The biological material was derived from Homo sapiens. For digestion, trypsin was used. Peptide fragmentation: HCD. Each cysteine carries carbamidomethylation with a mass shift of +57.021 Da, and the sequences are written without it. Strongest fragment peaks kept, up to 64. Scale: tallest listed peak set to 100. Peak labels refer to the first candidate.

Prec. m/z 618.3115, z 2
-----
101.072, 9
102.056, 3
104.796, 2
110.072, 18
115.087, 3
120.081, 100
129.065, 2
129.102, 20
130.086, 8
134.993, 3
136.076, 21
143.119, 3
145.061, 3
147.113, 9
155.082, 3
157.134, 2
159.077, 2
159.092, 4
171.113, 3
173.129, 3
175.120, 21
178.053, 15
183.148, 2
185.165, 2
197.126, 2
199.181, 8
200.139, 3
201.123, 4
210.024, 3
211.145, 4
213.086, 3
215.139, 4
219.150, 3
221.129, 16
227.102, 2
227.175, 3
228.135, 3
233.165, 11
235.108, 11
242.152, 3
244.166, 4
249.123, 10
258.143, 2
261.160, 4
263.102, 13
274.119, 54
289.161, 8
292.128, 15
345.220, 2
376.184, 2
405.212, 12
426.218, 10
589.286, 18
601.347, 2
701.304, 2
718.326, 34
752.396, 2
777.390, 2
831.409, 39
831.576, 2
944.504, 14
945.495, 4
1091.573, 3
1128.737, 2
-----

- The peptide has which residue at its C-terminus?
  Arginine, R.

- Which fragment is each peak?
  Imm-F: 120.081
b2-H2O: 274.119
y6: 831.409
y5: 718.326
Imm-Y: 136.076
y1: 175.120
Imm-H: 110.072
y4: 589.286
b2: 292.128
y7: 944.504
b3: 405.212
int FL-CO: 233.165
y3: 426.218
y2: 289.161
int LL-CO: 199.181
int FL: 261.160
int LL: 227.175
y8: 1091.573
Imm-E: 102.056
b1: 145.061
y5-NH3: 701.304

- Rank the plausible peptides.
  [+43.0058]-TFLLEYHNR [99%]

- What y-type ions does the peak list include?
  y1, y2, y3, y4, y5, y6, y7 and y8.